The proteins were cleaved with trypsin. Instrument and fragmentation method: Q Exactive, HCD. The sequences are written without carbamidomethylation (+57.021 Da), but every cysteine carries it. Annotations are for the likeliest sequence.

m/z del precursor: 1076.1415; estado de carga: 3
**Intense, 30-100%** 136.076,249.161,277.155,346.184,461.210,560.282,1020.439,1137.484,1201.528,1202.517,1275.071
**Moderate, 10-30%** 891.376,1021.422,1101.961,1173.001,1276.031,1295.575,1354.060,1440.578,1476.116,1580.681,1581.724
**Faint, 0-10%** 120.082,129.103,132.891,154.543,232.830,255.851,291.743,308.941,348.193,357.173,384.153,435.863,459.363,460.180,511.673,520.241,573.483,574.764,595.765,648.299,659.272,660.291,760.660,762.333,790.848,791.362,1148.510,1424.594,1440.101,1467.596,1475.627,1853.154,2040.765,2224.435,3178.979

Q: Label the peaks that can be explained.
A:
y3: 346.184
y4: 461.210
y5: 560.282
y7: 762.333
y8: 891.376
y9: 1020.439
y10: 1148.510
y10²⁺: 574.764
y11: 1295.575
y11²⁺: 648.299
y14²⁺: 790.848
y19²⁺: 1101.961
y20²⁺: 1137.484
y21²⁺: 1173.001
y22²⁺: 1201.528
y23²⁺: 1275.071
y27²⁺: 1440.101
y28²⁺: 1475.627
b2: 277.155
b3: 348.193
b5: 520.241
b7-H2O: 660.291
a2: 249.161
imm. F: 120.082
imm. Y: 136.076

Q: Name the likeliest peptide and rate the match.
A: YLAGDGTFGAAYSQEDGVEFKEESDVN(deam)GNR (98%)

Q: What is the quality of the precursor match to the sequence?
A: The calculated m/z comes out at 1076.1410, for an error of +0.5 ppm.

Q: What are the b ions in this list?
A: b2, b3 and b5.